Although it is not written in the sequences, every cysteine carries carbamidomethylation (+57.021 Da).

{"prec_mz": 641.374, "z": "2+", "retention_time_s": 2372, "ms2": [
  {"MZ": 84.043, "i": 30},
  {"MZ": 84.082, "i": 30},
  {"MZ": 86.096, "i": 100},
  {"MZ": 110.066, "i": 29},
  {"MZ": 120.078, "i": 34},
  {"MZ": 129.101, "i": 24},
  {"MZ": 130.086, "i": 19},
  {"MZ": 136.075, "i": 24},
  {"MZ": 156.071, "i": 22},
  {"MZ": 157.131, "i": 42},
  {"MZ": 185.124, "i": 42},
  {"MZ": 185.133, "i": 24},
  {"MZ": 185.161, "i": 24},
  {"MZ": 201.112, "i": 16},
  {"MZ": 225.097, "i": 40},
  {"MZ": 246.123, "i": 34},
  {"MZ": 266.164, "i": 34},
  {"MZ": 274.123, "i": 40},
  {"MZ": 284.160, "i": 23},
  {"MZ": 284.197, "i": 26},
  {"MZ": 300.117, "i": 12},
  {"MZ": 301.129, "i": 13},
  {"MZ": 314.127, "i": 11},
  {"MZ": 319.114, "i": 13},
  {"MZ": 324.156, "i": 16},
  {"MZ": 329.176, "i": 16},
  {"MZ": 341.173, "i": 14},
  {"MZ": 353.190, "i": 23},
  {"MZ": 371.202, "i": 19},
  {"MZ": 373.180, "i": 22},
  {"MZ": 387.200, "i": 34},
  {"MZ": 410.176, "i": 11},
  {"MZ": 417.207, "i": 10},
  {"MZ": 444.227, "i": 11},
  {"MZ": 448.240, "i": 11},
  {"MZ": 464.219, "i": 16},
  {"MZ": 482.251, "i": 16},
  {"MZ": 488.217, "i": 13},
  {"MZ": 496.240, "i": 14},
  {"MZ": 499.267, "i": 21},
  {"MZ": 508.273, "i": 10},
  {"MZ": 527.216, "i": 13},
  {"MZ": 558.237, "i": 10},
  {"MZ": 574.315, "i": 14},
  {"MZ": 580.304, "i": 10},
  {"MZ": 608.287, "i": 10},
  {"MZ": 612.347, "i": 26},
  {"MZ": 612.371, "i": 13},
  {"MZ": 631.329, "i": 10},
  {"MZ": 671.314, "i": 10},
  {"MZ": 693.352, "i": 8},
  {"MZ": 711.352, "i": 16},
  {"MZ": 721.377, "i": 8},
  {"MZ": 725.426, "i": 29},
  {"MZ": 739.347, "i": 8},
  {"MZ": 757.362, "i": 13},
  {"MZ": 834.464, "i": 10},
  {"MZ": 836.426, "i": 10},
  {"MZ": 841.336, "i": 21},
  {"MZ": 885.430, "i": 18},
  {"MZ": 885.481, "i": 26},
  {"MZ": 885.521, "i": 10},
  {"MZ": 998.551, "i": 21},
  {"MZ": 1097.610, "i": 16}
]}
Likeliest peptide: AIVICLLQSHK
Estimated confidence: 0.99
Modifications: only the fixed ones | Bonds covered: 8 of 10 | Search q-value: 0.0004 | Precursor neutral mass: 1280.733 Da
Peak annotations: immonium Q-NH3 = 84.04, immonium K-NH3 = 84.08, immonium L/I = 86.10, y1-H2O = 129.10, y1-NH3 = 130.09, a2 = 157.13, b2 = 185.13, y2-H2O = 266.16, b3 = 284.20, y3-H2O = 353.19, y3 = 371.20, internal ICL = 387.20, y4-NH3 = 482.25, y4 = 499.27, y5 = 612.35, y6 = 725.43, y7 = 885.48, b9 = 998.55, y9 = 1097.61

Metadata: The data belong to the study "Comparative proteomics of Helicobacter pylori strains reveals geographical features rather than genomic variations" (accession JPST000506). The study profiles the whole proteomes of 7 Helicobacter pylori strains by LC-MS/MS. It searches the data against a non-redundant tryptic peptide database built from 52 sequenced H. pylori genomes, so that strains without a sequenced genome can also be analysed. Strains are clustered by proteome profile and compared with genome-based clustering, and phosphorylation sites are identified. Sample conditions: organism: Helicobacter pylori. The protease used was trypsin.